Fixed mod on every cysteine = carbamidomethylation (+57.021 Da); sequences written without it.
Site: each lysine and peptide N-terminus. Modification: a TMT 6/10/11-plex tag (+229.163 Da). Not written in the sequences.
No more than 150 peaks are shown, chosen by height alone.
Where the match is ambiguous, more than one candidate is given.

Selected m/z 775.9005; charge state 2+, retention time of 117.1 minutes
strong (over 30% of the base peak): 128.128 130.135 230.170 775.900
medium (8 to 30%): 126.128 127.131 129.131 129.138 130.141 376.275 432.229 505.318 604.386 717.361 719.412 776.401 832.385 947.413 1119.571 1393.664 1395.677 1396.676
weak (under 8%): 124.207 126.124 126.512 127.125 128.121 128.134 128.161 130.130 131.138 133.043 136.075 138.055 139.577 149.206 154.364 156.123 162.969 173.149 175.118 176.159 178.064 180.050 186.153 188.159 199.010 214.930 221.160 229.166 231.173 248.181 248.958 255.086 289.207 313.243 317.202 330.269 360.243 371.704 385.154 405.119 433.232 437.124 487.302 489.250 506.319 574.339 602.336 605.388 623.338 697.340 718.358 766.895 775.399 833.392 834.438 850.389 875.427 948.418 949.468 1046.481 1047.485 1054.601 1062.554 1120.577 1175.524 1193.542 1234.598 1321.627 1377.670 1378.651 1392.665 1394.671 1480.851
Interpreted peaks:
376.275 y1
505.318 y2
604.386 y3
719.412 y4
834.438 y5
949.468 y6
1062.554 y7
1119.571 y8
1234.598 y9
317.202 b1
432.229 b2
489.250 b3
602.336 b4
717.361 b5
832.385 b6
947.413 b7
1046.481 b8
1175.524 b9
487.302 y2-H2O
289.207 a1
574.339 a4
766.895 parent-H2O++
775.900 parent++
230.170 intact tag
126.124 reporter ion
126.128 reporter ion
127.125 reporter ion
127.131 reporter ion
128.121 reporter ion
128.128 reporter ion
128.134 reporter ion
129.131 reporter ion
129.138 reporter ion
130.130 reporter ion
130.135 reporter ion
130.141 reporter ion
131.138 reporter ion
231.173 intact tag 13C
433.232 b2 13C
506.319 y2 13C
605.388 y3 13C
718.358 b5 13C
776.401 parent++ 13C
833.392 b6 13C
948.418 b7 13C
1047.485 b8 13C
1120.577 y8 13C
Potential peptides:
1. SDGLDDDVEK: 99%
PTMs: only the fixed ones
Elemental formula: C59[13C]8H109N13[15N]2O26
Calculated mass: 1549.7877 Da
Precursor mass error: -0.8 ppm
Order not fixed by the main ion series: none

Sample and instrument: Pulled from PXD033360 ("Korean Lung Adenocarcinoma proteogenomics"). The origin of the sample is Homo sapiens. Enzyme: trypsin. Measured on Q Exactive (HCD).